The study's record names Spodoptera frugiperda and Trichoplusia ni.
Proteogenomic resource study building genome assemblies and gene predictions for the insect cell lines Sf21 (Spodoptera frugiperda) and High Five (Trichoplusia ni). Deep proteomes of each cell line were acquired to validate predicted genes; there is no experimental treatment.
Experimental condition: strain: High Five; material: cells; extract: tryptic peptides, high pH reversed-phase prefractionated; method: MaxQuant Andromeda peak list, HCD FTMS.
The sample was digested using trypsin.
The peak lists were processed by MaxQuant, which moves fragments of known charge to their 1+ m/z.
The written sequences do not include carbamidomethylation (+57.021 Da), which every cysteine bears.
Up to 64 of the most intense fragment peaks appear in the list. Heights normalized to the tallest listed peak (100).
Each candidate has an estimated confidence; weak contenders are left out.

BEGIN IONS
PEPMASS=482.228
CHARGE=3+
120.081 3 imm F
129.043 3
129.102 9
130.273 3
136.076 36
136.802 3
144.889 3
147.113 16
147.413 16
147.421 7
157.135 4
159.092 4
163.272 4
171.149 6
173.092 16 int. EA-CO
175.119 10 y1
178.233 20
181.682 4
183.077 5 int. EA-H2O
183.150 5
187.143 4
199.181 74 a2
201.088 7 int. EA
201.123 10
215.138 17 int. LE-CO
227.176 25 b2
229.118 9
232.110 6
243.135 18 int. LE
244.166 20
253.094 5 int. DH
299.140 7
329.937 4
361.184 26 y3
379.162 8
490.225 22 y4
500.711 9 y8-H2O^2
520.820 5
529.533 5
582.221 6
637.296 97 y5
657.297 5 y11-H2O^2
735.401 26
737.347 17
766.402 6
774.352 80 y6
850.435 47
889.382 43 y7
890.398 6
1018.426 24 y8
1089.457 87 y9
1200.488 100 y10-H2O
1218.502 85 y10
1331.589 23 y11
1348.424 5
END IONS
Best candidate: LLEAEDHFEGER 99%
Modified residues: none; Chemical formula: C62H93N17O23; Calculated monoisotopic mass: 1443.6630 Da; Backbone bonds with an ion: 10 of 11; Neutral mass: 1443.662 Da